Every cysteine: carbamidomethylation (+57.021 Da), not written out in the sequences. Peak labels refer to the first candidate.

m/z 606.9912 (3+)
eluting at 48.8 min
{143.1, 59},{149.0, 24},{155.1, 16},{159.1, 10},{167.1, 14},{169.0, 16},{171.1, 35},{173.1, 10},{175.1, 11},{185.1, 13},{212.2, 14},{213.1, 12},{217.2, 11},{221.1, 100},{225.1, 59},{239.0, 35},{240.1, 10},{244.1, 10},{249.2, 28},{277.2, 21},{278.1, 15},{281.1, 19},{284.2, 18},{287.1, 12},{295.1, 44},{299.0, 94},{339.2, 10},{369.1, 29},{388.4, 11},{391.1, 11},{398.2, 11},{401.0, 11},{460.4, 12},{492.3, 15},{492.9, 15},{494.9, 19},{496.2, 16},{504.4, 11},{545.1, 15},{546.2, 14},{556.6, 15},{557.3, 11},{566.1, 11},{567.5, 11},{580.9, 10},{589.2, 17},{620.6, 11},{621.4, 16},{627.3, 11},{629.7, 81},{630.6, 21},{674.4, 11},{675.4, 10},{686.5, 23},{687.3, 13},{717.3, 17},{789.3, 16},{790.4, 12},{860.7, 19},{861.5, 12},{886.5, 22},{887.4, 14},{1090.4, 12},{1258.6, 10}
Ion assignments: no ion series assigned
Interpretation: no peptide assigned
Precursor neutral mass: 1817.952 Da

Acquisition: Species sampled: Homo sapiens. Sample details: strain: iPSC-derived neural progenitor line GM8330-8; material: nuclear fraction; treatment: CHD8 immunoprecipitation (antibody NB100-60418, C-terminal); extract: co-immunoprecipitate, in-gel trypsin digest. Digestion was done with trypsin. Tandem mass spectra were obtained on Orbitrap Fusion by means of HCD fragmentation. Fragment tolerance: 0.5 m/z.